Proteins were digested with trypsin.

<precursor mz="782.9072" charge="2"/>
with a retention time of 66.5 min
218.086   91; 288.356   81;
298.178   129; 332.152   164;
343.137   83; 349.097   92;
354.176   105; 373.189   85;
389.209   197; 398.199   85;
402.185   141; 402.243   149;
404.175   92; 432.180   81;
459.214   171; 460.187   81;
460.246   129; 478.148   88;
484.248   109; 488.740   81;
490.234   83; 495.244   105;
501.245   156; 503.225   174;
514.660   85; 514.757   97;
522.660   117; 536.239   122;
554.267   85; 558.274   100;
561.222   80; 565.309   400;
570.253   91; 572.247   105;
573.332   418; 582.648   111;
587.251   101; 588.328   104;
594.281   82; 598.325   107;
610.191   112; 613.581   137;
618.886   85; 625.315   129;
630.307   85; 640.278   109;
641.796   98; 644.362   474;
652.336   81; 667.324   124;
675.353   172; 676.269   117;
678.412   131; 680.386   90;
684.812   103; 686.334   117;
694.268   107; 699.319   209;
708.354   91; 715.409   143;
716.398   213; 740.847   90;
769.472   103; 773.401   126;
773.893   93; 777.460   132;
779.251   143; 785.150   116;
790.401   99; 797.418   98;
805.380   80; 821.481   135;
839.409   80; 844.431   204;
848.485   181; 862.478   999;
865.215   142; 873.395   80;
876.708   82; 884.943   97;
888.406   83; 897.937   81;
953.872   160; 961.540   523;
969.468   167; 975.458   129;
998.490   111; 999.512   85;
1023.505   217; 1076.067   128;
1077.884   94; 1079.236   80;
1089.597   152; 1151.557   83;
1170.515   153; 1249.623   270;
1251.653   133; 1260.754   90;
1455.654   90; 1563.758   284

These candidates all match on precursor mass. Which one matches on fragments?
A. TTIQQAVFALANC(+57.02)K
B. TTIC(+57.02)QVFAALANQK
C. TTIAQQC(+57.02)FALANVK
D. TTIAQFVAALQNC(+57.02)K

TTIC(+57.02)QVFAALANQK, candidate B. The b and y ions that match come to 2 for A, 10 for B, 2 for C and 2 for D.

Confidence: 0.99
Matched peaks:
862.478,y8
961.540,y9
644.362,y6
573.332,y5
1249.623,y11
389.209,y3
503.225,int. TIC(+57.02)Q
501.245,int. IC(+57.02)QV
1089.597,y10
715.409,y7
298.178,b3-18
460.246,y4
625.315,y11(2+)
975.458,b9-17
587.251,b5-17
773.893,parent-18(2+)